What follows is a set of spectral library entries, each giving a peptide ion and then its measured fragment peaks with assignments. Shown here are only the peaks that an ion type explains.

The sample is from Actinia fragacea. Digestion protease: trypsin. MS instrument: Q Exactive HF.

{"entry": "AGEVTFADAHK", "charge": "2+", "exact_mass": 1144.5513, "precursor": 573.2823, "Mz": [101.071, 101.107, 102.055, 110.071, 120.081, 129.066, 129.102, 130.086, 147.112, 258.108, 266.160, 284.171, 286.138, 329.182, 355.208, 357.175, 470.232, 541.271, 564.271, 688.341, 789.385, 888.451], "RelativeIntensity": [117, 113, 493, 248, 90, 429, 1000, 516, 812, 903, 104, 249, 104, 85, 121, 95, 101, 239, 182, 348, 699, 221], "label": ["a2", "imm. K", "imm. E", "imm. H", "imm. F", "b2", "y1-H2O", "y1-NH3", "y1", "b3", "y2-H2O", "y2", "int. GEV", "a4", "y3", "b4", "y4", "y5", "parent-H2O++", "y6", "y7", "y8"]}
Est. probability: 99%

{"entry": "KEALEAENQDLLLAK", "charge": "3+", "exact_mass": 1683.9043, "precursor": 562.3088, "Mz": [101.071, 102.055, 129.102, 130.086, 147.112, 200.139, 218.149, 240.134, 258.143, 314.169, 329.180, 331.233, 342.201, 442.265, 444.316, 557.400, 571.307, 624.335, 642.345, 672.427, 771.385, 783.459, 800.484, 914.526], "RelativeIntensity": [114, 597, 1000, 177, 454, 258, 498, 118, 137, 152, 117, 337, 157, 216, 297, 311, 391, 116, 338, 398, 216, 115, 138, 154], "label": ["imm. Q", "imm. E", "y1-H2O", "y1-NH3", "y1", "y2-H2O", "y2", "b2-H2O", "b2", "int. EAL", "b3", "y3", "int. DLL", "b4", "y4", "y5", "b5", "b6-H2O", "b6", "y6", "b7", "y7-NH3", "y7", "y8"]}
Est. probability: 99%

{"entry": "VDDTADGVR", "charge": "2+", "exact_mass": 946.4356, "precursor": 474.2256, "Mz": [158.092, 173.092, 175.119, 187.107, 189.087, 199.071, 203.066, 215.102, 217.082, 231.061, 274.187, 314.096, 314.182, 330.129, 331.208, 332.108, 358.171, 403.144, 413.166, 429.208, 431.176, 446.235, 517.271, 600.307, 618.319, 715.334, 733.345, 830.362, 848.372], "RelativeIntensity": [36, 19, 222, 398, 47, 25, 16, 353, 59, 37, 15, 40, 35, 101, 772, 51, 18, 20, 22, 37, 25, 238, 400, 37, 542, 86, 887, 129, 1000], "label": ["y1-NH3", "int. TA", "y1", "a2", "int. DT-CO", "int. DT-H2O", "int. DD-CO", "b2", "int. DT", "int. DD", "y2", "int. DDT-H2O", "y3-NH3", "b3", "y3", "int. DDT", "y7-H2O++", "int. DDTA", "b4-H2O", "y4-NH3", "b4", "y4", "y5", "y6-H2O", "y6", "y7-H2O", "y7", "y8-H2O", "y8"]}
Est. probability: 99%